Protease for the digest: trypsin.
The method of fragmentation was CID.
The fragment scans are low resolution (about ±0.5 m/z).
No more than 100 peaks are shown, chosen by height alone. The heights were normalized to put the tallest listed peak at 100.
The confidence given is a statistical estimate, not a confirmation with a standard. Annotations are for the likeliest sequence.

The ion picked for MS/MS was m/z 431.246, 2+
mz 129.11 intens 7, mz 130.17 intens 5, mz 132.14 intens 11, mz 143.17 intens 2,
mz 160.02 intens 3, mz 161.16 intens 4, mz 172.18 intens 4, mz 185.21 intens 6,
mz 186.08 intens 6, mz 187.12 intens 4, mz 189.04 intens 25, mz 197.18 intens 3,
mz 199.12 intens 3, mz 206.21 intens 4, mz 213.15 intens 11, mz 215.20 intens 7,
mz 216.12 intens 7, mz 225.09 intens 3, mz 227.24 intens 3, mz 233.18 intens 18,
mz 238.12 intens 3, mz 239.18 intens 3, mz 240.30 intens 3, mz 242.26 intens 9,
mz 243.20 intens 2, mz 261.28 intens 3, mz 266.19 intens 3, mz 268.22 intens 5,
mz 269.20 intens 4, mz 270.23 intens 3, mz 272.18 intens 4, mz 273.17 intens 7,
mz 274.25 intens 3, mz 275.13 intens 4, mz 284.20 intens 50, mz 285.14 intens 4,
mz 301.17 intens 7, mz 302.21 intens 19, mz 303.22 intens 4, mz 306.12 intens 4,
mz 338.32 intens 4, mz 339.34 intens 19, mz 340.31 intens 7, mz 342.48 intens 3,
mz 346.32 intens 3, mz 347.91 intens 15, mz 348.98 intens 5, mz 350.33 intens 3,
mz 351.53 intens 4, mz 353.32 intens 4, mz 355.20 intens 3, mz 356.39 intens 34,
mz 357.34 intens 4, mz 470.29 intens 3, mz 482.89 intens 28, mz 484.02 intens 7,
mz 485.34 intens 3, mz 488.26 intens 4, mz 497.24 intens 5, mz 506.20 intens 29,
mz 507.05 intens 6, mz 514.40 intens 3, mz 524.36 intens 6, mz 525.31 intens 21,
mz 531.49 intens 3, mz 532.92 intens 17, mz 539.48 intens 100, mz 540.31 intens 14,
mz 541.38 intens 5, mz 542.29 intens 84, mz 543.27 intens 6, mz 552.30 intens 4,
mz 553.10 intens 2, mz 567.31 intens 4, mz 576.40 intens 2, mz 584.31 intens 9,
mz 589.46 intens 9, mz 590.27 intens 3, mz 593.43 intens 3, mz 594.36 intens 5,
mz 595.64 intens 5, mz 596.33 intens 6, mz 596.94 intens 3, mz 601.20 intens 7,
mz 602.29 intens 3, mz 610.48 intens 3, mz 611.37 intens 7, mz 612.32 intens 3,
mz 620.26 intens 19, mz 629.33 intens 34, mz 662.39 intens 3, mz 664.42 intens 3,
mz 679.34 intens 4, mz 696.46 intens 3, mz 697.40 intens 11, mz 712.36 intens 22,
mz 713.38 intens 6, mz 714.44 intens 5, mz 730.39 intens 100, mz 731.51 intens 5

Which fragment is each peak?
132.14: y(1) +L; 233.18: y(2) +T; 506.20: y(4) +WS; 620.26: y(5) +N; 242.26: b(2) +KI; 356.39: b(3) +N; 542.29: b(4) +W; 629.33: b(5) +S; 730.39: b(6) +T; 302.21: y(3)-H2O; 488.26: y(4)-H2O; 339.34: b(3)-NH3; 525.31: b(4)-NH3; 611.37: b(5)-H2O; 712.36: b(6)-H2O; 357.34: b(3) iso1; 507.05: y(4) iso1; 543.27: b(4) iso1; 731.51: b(6) iso1

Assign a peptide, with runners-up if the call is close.
1) KINWSTL | very high, 99%

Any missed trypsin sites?
1 altogether: after K1.

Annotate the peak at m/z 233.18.
m/z 233.18 is due to y(2), that is, the last 2 residues (TL), charge 1+.

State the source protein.
Biotin synthetase (B9G79_05500, A0A1Z3N6N3, Bdellovibrio bacteriovorus), residues 245 to 251.

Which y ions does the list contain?
y1, y2, y4 and y5.